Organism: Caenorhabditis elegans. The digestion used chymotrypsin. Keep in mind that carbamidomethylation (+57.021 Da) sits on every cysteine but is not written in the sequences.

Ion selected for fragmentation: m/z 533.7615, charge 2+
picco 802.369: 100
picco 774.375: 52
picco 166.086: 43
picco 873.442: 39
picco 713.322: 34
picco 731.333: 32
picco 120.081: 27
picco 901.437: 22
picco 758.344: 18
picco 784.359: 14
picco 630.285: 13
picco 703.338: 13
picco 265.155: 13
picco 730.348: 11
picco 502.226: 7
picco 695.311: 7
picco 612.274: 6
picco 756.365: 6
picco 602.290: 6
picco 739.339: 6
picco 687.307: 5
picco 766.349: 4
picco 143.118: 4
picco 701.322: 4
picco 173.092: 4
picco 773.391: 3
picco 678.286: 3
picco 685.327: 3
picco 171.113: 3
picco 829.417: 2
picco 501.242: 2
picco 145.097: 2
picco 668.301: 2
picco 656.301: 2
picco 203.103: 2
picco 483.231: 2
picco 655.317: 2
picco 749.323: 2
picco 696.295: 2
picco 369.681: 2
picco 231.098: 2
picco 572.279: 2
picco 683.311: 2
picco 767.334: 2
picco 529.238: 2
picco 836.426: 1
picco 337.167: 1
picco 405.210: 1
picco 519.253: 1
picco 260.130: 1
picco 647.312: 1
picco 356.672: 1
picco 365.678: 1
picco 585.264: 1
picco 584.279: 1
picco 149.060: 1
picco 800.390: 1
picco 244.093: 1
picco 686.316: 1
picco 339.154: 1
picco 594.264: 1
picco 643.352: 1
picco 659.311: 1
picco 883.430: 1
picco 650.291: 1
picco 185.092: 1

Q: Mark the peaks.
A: [(166.086, "y1 +F"), (265.155, "y2 +V"), (836.426, "y7"), (231.098, "b2 +TE"), (502.226, "b4 +RD"), (630.285, "b5 +Q"), (731.333, "b6 +T"), (802.369, "b7 +A"), (901.437, "b8 +V"), (612.274, "b5-H2O"), (713.322, "b6-H2O"), (784.359, "b7-H2O"), (883.430, "b8-H2O"), (203.103, "a2"), (602.290, "a5"), (703.338, "a6"), (774.375, "a7"), (873.442, "a8"), (143.118, "int. AV-CO"), (145.097, "int. TA-CO"), (171.113, "int. AV"), (173.092, "int. TA"), (244.093, "int. DQ"), (501.242, "int. RDQT"), (529.238, "int. ERDQ"), (120.081, "Imm-F")]

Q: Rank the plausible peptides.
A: TERDQTAVF
Est. probability: 99%

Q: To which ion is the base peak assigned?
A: Peak m/z 802.369 -> b7: the first 7 residues (TERDQTA), charge 1+.

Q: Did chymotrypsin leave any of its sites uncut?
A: None.

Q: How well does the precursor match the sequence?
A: The error is -0.6 ppm relative to the theoretical m/z of 533.7618.